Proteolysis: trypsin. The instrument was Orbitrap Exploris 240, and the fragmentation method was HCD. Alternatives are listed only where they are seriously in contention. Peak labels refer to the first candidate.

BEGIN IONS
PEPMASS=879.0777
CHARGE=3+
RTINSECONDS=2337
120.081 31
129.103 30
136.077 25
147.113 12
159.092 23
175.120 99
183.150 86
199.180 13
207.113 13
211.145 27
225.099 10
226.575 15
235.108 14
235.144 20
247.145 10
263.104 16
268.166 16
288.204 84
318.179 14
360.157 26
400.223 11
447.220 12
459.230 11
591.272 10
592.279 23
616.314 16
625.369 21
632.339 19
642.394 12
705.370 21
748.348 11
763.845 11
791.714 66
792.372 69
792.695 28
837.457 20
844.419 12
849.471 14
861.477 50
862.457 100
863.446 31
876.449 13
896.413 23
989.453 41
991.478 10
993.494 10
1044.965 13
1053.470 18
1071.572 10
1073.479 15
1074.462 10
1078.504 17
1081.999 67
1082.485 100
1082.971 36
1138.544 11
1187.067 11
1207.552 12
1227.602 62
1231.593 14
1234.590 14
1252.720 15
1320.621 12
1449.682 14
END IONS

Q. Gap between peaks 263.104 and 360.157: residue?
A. The gap equals 97.053 and corresponds to proline (P), which has a residue mass of 97.053.

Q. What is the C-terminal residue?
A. Lysine, K.

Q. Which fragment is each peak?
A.
mz,ion
147.113,y1
318.179,y4
447.220,y5
748.348,y8
876.449,y9
991.478,y10
1078.504,y11
1207.552,y12
1320.621,y13
1449.682,y14
896.413,y18^2+
989.453,y20^2+
1053.470,y21^2+
1081.999,y22^2+
1138.544,y23^2+
1187.067,y24^2+
791.714,y24^3+
263.104,b2
360.157,b3
129.103,y1-H2O
1044.965,y21-NH3^2+
1073.479,y22-NH3^2+
235.108,a2
268.166,internal PIG
120.081,imm. F

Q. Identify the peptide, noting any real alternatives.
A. {"FDPIGQGEGGEVELESDKATEEGGGK": 0.99}